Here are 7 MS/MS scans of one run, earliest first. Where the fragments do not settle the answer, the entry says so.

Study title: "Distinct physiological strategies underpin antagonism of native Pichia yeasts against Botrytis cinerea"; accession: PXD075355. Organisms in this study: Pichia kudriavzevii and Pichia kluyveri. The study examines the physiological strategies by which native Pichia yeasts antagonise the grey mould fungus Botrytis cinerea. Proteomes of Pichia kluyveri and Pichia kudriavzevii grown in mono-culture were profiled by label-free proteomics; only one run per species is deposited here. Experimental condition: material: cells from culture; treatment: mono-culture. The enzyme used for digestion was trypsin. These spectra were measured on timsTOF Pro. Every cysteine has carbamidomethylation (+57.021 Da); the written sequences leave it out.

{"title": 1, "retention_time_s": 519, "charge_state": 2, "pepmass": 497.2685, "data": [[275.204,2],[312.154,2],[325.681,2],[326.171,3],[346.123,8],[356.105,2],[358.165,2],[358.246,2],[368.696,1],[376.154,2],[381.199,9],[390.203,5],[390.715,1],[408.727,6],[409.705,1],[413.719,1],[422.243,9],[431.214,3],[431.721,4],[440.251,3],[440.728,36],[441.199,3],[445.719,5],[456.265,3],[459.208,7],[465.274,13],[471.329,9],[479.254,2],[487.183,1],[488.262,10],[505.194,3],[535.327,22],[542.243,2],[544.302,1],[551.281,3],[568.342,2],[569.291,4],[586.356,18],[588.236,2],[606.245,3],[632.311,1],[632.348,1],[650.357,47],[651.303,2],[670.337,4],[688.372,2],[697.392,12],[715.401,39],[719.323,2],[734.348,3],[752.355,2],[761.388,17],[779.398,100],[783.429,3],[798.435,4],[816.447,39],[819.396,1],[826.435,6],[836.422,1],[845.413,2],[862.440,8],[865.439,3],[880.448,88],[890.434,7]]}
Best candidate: LTEDLM[Oxidation]KK, 0.95
Peak assignments: {"y(6)": 779.398, "y(7)": 880.448, "y(5)": 650.357, "y(6)-CH4SO": 715.401, "y(7)-CH4SO": 816.447, "y(7)^2+": 440.728, "y(4)": 535.327, "y(5)-CH4SO": 586.356, "y(6)-H2O": 761.388, "precursor-H2O^2+": 488.262, "y(4)-CH4SO": 471.329, "y(3)": 422.243, "y(6)-H2O^2+": 381.199, "int. TED": 346.123, "y(7)-H2O": 862.440, "b(4)": 459.208, "y(7)-CH4SO^2+": 408.727, "y(6)^2+": 390.203, "y(7)-H2O^2+": 431.721, "int. EDLM[Oxidation]": 505.194, "b(3)-H2O": 326.171, "b(7)-CH4SO": 783.429, "a(4)": 431.214, "b(4)-H2O": 441.199, "y(3)-CH4SO": 358.246, "b(6)": 719.323, "int. DLM[Oxidation]": 376.154, "y(2)": 275.204, "y(5)^2+": 325.681, "y(5)-H2O": 632.348}

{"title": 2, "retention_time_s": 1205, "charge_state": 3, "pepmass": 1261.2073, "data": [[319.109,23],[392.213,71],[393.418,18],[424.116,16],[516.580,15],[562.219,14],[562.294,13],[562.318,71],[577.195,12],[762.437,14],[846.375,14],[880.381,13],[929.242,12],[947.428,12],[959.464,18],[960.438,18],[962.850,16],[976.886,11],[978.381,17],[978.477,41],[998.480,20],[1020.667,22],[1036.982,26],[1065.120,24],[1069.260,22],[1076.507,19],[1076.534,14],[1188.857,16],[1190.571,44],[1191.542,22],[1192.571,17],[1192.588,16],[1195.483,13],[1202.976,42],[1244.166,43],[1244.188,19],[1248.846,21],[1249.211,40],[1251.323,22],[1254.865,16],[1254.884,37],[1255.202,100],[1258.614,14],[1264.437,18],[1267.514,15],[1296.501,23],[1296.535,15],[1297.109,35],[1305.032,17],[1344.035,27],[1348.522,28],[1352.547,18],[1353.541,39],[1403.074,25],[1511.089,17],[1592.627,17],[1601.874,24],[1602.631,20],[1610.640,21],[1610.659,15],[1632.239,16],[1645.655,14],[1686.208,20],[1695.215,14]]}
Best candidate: unidentified

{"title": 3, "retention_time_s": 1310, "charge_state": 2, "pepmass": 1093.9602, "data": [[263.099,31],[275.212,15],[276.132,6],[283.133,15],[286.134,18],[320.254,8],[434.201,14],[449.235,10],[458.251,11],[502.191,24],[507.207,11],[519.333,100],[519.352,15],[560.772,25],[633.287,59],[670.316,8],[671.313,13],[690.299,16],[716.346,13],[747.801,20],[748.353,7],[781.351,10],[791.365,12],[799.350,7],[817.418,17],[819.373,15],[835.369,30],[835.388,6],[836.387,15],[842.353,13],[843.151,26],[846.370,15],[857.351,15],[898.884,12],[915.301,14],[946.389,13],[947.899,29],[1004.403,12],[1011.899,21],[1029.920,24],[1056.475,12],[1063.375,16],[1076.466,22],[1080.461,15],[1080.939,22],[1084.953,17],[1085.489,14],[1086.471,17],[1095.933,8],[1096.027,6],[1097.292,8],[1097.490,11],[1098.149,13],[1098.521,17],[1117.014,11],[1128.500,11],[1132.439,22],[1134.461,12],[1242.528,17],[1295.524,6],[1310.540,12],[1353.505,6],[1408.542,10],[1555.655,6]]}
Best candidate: unidentified

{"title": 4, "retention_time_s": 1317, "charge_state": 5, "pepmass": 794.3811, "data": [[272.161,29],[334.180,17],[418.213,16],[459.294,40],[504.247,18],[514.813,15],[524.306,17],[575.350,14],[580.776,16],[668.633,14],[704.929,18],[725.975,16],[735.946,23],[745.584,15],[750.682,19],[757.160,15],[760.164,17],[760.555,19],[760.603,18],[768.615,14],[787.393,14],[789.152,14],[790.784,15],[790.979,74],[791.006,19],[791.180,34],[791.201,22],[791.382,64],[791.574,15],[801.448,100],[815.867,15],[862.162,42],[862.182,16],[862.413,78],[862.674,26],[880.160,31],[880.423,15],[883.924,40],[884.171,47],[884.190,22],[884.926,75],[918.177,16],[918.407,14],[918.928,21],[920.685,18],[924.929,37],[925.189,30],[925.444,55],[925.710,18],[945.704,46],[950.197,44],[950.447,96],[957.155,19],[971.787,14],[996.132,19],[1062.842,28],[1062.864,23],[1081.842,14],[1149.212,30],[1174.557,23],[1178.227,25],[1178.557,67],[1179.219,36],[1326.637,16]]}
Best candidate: unassigned

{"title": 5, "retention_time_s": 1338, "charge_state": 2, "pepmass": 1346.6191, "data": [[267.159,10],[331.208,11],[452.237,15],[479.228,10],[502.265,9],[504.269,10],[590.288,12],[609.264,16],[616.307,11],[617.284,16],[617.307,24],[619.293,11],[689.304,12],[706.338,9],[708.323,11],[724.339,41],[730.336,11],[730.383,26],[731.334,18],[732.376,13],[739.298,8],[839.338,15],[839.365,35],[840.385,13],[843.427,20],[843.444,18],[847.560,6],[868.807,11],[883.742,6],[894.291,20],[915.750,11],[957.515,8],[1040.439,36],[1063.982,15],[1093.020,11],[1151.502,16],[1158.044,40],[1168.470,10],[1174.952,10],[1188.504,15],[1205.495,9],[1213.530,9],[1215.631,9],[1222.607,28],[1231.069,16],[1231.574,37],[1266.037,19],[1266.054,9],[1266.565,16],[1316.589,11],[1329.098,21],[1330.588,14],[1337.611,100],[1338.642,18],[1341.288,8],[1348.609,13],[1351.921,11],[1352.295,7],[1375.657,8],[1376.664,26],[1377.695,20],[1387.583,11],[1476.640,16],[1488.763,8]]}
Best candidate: no reliable match
Seems to contain ions of: MVFTSSADGGSYICTGTLLNNGNSPK, 2+, precursor 1346.12. Ions: y(5) 502.265, y(6) 616.307, b(8) 839.365, y(8) 843.427, b(11) 1040.439, y(12) 1215.631, b(13) 1316.589, y(13) 1375.657

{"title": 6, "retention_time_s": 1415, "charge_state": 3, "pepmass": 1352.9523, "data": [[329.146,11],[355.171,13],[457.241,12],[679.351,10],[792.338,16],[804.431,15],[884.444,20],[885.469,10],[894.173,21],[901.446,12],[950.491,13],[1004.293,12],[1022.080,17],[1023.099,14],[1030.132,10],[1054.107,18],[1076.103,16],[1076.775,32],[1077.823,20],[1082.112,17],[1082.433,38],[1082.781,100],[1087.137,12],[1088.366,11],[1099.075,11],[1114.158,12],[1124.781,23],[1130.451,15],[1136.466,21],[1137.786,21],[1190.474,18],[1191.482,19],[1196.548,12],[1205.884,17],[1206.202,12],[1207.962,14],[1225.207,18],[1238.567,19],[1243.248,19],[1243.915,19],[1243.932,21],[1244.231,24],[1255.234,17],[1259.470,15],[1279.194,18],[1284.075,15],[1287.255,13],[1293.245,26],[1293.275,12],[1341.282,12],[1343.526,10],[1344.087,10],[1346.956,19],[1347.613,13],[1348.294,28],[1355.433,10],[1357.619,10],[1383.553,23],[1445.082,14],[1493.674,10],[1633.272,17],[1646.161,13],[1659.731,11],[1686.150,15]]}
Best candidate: unassigned

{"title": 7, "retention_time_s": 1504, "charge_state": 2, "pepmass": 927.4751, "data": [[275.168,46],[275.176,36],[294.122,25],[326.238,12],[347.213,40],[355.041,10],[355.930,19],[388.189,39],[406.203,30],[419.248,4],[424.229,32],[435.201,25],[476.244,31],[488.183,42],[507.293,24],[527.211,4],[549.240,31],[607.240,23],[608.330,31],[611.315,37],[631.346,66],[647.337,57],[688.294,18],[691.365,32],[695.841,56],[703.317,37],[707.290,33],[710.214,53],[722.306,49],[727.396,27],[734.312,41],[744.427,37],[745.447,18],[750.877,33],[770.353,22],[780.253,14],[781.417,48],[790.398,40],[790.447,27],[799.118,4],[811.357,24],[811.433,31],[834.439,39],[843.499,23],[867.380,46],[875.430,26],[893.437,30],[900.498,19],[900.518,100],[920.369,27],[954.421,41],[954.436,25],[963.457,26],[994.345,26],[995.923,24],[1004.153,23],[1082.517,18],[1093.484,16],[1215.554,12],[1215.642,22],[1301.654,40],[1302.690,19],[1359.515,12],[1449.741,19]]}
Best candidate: EYIFSENAGVLGDIAAGK, 0.90
Peak assignments: {"y(10)": 900.518, "y(7)": 631.346, "y(16)^2+": 781.417, "y(3)": 275.168, "b(8)": 954.421, "y(14)": 1301.654, "b(3)-H2O": 388.189, "y(8)": 744.427, "b(3)": 406.203, "y(8)-NH3": 727.396, "y(9)": 843.499, "b(10)-NH3": 1093.484}